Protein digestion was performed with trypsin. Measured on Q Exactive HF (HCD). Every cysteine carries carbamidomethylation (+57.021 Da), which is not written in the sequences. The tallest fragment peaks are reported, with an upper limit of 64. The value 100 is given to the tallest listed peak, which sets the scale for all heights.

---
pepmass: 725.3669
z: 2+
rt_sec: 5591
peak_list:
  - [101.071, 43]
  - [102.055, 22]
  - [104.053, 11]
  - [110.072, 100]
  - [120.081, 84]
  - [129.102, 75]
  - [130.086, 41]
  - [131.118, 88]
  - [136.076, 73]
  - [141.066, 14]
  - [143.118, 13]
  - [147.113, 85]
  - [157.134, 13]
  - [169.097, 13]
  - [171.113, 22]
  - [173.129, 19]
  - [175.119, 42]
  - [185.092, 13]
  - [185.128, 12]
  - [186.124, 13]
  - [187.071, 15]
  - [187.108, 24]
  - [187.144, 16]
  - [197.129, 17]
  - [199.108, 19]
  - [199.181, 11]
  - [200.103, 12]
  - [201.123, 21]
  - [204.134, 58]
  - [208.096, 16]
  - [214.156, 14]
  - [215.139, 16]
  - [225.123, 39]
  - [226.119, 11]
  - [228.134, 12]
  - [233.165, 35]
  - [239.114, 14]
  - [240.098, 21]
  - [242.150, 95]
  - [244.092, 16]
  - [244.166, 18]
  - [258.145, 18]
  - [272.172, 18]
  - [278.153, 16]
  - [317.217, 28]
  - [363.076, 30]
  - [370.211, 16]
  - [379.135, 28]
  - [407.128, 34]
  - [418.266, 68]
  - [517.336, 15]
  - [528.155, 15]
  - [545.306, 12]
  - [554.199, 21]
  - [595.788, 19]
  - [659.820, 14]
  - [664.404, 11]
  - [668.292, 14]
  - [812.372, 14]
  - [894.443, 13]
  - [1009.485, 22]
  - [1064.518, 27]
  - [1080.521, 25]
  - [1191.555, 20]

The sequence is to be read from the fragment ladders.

With a charge of 2+, the precursor at m/z 725.3669 amounts to 1448.719 Da as a neutral molecule.

With water plus a proton (19.018) as the starting point, the y ladder from the C-terminus reads:
y1 147.113: +128.095 = K
y2 204.134: +57.021 = G
y3 317.217: +113.083 = L/I
y4 418.266: +101.049 = T
y5 517.336: +99.070 = V
y6 664.404: +147.068 = F
y ion 1009.485: +345.081 = residues left unassigned
y ion 1080.521: +71.036 = A
Subtract the last y ion from the whole peptide (MH+): 369.21 = residues left unassigned

b series from the N-terminal end, starting value H+ (1.007):
b2 242.150: +241.143 = a gap, perhaps L/I + Q
b3 370.211: +128.061 = Q

These steps get as far as {241.143}QA{345.081}FVTLGK, leaving the gaps open. L stands for leucine or isoleucine, which have the same mass.

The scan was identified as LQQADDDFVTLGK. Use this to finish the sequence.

LQ accounts for the 241.143 gap (calc. 241.143).
DDD accounts for the 345.081 gap (calc. 345.081).
Its calculated mass is 1448.715 Da, and the precursor gives 1448.719.

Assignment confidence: high
Fragment ions: imm Q at 101.071, imm F at 120.081, y1-H2O at 129.102, y1-NH3 at 130.086, y1 at 147.113, y2-H2O at 186.124, y2-NH3 at 187.108, y2 at 204.134, a2 at 214.156, b2-NH3 at 225.123, b2 at 242.150, y3 at 317.217, b3 at 370.211, y4 at 418.266, y5 at 517.336, y11-H2O^2 at 595.788, y12-H2O^2 at 659.820, y6 at 664.404, y9 at 1009.485, y10 at 1080.521, y11-NH3 at 1191.555